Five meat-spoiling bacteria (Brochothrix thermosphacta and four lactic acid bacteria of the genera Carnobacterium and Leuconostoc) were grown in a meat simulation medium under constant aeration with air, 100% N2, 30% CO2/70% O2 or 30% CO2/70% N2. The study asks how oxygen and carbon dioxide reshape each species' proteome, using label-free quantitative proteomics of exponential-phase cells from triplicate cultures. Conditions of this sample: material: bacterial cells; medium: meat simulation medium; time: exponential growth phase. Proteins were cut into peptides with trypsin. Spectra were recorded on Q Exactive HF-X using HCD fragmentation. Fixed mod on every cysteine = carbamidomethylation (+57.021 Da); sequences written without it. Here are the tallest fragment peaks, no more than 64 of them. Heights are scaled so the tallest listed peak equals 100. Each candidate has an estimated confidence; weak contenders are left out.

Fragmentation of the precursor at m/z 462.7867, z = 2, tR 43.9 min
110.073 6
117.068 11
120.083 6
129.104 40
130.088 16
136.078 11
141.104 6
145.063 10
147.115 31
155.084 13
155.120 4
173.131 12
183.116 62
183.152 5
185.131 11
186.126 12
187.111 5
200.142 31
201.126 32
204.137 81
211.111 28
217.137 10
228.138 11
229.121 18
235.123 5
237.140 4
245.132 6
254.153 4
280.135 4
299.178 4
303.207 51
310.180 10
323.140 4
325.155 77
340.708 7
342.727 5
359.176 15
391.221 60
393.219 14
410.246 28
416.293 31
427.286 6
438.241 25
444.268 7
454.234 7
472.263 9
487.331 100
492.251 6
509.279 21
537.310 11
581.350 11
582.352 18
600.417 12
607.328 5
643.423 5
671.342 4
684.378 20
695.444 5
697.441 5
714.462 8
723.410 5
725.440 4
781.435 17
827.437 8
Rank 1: (-18.01)-EVNIALVGK 75%
Precursor neutral mass: 923.559 Da
Fragment matches: 129.10 is y1-H2O+, 130.09 is y1-NH3+, 147.12 is y1+, 183.12 is a2+, 185.13 is internal-IA, 186.13 is y2-H2O+, 187.11 is y2-NH3+, 200.14 is internal-NI-CO, 204.14 is y2+, 211.11 is b2+, 228.14 is internal-NI, 299.18 is internal-NIA, 303.21 is y3+, 325.16 is b3+, 410.25 is a4+, 416.29 is y4+, 438.24 is b4+, 487.33 is y5+, 492.25 is b5-NH3+, 509.28 is b5+, 600.42 is y6+, 697.44 is y7-NH3+, 714.46 is y7+